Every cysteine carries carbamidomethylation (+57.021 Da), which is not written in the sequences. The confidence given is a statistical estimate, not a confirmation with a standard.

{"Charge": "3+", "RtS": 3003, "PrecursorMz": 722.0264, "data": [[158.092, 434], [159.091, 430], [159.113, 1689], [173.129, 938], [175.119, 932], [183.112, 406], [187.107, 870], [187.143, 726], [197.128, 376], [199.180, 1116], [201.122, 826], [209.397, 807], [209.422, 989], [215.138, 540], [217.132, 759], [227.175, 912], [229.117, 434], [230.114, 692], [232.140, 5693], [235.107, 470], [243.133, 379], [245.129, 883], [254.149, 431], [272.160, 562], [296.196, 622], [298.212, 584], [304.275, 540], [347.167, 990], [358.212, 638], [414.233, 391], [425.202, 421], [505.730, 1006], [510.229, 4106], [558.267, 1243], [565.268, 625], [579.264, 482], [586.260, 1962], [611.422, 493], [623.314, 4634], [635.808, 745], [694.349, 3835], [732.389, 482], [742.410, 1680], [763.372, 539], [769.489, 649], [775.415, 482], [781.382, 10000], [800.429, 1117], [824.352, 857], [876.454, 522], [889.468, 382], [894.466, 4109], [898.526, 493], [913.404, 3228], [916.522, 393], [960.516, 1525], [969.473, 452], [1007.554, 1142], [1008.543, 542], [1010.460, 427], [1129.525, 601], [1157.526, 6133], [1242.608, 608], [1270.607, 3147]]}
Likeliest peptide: SVDFHPTEPFLLSALYDGR, firm
Formula: C100H146N24O30 | Mass error: -2.9 ppm | Explained intensity: 79% | From protein: Beta'-coat protein (TGGT1_235020, S7UVW7) | Neutral mass: 2163.057 Da | Residues whose order the peaks leave open: S1-V2, D3-H5, P6-E8
Peak assignments:
* 158.092 = y1-NH3
* 159.113 = a2
* 173.129 = internal-LS-CO
* 175.119 = y1
* 183.112 = internal-LS-H2O
* 187.107 = b2
* 199.180 = internal-LL-CO
* 201.122 = internal-LS
* 217.132 = internal-PF-CO
* 227.175 = internal-LL
* 232.140 = y2
* 245.129 = internal-PF
* 254.149 = internal-LSA-H2O
* 272.160 = internal-LSA
* 347.167 = y3
* 358.212 = internal-PFL
* 425.202 = internal-PTEP
* 505.730 = b9 2+
* 510.229 = y4
* 558.267 = a5
* 579.264 = b10 2+
* 586.260 = b5
* 623.314 = y5
* 635.808 = b11 2+
* 694.349 = y6
* 763.372 = y7-H2O
* 781.382 = y7
* 876.454 = y8-H2O
* 894.466 = y8
* 913.404 = b8
* 1007.554 = y9
* 1010.460 = b9
* 1129.525 = a10
* 1157.526 = b10
* 1242.608 = a11
* 1270.607 = b11

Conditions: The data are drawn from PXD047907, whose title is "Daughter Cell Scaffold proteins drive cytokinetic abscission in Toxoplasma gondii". Taxon: Toxoplasma gondii GT1. Tachyzoite lysates immunoprecipitated with anti-HA (Protein A beads); inputs urea/trypsin digested, IPs digested with iST kit (Trypsin/LysC); nanoLC C18 90 min gradient on Q Exactive HF, DDA top20 HCD. Sample conditions: material: tachyzoites. The digest was prepared with trypsin.